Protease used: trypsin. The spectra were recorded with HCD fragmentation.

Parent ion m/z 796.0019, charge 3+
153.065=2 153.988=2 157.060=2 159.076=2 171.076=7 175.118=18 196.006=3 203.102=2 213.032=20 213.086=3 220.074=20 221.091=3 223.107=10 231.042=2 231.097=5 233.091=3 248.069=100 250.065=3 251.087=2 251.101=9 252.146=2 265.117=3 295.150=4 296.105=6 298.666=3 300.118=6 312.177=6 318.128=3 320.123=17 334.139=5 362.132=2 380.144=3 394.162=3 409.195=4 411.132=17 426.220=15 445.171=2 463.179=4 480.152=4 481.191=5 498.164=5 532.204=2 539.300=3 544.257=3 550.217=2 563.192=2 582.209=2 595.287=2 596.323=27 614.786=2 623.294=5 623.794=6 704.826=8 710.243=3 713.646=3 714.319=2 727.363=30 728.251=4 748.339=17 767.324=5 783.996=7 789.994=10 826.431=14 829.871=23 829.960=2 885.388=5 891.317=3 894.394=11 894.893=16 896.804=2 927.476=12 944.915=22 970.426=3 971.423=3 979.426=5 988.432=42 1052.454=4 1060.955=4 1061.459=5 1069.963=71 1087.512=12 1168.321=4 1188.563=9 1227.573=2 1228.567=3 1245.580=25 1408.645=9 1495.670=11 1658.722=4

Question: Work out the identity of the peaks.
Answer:
248.069 → b2
1069.963 → y18++
988.432 → y17++
727.363 → y6
596.323 → y5
1245.580 → y11
829.871 → y14++
944.915 → y16++
220.074 → a2
175.118 → y1
748.339 → y13++
411.132 → b3
894.893 → y15++ M+1
426.220 → y3
826.431 → y7
927.476 → y8
1087.512 → y9
894.394 → y15++
1495.670 → y13
789.994 → p-H2O+++
223.107 → int(YS-CO)
251.101 → int(YS)
1408.645 → y12
1188.563 → y10
704.826 → y12++
300.118 → int(STE-H2O)
623.794 → y11++ M+1
312.177 → y2
231.097 → int(TE)
498.164 → b4
1061.459 → y18-NH3++
979.426 → y17-H2O++
623.294 → y11++
481.191 → int(YSTE)
885.388 → y15-H2O++
295.150 → y2-NH3
1658.722 → y14
728.251 → b6
409.195 → y3-NH3
480.152 → b4-H2O
1060.955 → y18-H2O++
318.128 → int(STE)
544.257 → y9++
539.300 → y4
380.144 → int(EYS)
233.091 → int(YS-H2O)
710.243 → b6-H2O
891.317 → b7
213.086 → int(TE-H2O)
713.646 → y18+++
394.162 → int(TEY)
221.091 → int(YG)
298.666 → y5++
203.102 → int(TE-CO)
159.076 → int(GT)
362.132 → int(EYS-H2O)
614.786 → y11-NH3++
1227.573 → y11-H2O

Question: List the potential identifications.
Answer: SC[+57.0215]YSTEYSYGTC[+57.0215]TVMGINHR [0.99]